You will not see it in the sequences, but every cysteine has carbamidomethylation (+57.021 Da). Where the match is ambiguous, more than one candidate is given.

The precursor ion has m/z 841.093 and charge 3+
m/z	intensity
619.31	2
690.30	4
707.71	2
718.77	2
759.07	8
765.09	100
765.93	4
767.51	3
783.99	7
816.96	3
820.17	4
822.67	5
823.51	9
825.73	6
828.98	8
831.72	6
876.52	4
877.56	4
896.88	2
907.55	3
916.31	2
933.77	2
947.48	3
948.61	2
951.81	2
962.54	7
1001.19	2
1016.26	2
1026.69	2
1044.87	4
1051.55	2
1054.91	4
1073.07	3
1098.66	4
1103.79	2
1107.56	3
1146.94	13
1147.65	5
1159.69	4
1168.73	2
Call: IVN[Deamidated]GHLQPNLVDLCASVAELDDK
Match probability: 55%
Next best: IVNGHLQPN[Deamidated]LVDLCASVAELDDK, 20%; IVNGHLQ[Deamidated]PNLVDLCASVAELDDK, 10%
These differ only in where the modification sits.
Organism: Homo sapiens
Observed mass: 2520.257 Da
Peak identities, assuming the first:
mz,ion
619.31,y5
690.30,y6
823.51,b15++
876.52,y8
947.48,y9
948.61,y9 M+1
1073.07,b20++
1107.56,y10
1146.94,y21-NH3++

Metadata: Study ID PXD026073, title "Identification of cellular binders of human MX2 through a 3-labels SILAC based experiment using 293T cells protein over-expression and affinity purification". Material from Homo sapiens was analysed. SILAC-labelled 293T cells transfected with tagged constructs; streptavidin affinity purification; pooled samples on SDS-PAGE, in-gel trypsin digestion; nanoLC C18 reversed phase, Orbitrap Velos Pro, data-dependent Top20 CID. Sample conditions: strain: 293T; material: cell lysate; extract: streptavidin affinity purification. Cleaved with trypsin. Measured on LTQ Orbitrap Velos. Low-resolution MS/MS; allow 0.5 m/z on fragment masses.